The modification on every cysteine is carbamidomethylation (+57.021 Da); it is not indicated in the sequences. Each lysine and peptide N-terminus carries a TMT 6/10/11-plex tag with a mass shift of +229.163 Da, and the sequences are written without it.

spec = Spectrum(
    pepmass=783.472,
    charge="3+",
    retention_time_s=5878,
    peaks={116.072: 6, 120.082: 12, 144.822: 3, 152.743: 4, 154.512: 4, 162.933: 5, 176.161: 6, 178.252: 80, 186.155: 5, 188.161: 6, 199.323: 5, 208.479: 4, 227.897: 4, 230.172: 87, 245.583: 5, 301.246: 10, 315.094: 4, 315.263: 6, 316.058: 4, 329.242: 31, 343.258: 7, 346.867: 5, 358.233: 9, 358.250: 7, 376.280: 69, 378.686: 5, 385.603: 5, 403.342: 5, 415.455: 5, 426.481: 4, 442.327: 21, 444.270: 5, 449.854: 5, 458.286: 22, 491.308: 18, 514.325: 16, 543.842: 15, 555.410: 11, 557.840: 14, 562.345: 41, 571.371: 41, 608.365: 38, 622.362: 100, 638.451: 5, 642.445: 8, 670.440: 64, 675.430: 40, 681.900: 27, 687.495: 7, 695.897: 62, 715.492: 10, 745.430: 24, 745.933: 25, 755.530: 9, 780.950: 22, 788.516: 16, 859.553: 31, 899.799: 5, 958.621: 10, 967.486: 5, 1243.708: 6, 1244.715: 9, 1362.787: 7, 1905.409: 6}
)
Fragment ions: 120.082 is Imm-F, 230.172 is intact tag, 358.233 is b1, 358.250 is b2++, 376.280 is y1, 491.308 is y2, 514.325 is b5++, 557.840 is b6++, 562.345 is y3, 622.362 is b7++, 675.430 is y4, 687.495 is a2, 695.897 is b8++, 715.492 is b2, 745.430 is b9++, 745.933 is b9++ M+1, 780.950 is b10++, 788.516 is y5, 859.553 is y6, 958.621 is y7, 1243.708 is b7, 1244.715 is b7 M+1
Peptide call: QKPTNSEFVALLADK
Reliability: very high
Other candidates: nothing close
Measured neutral mass: 2347.394 Da
Order not fixed by the main ion series: P3-N5

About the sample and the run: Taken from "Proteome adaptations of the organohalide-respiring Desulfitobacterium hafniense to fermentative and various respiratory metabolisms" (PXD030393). In terms of species, the sample is from Desulfitobacterium hafniense DCB-2. Recorded for this sample: strain: DCB-2; material: cells; extract: OFF-Gel peptide fraction; fraction: 06. Digestion protease: trypsin. Instrument: Orbitrap Fusion Lumos (fragmentation by HCD).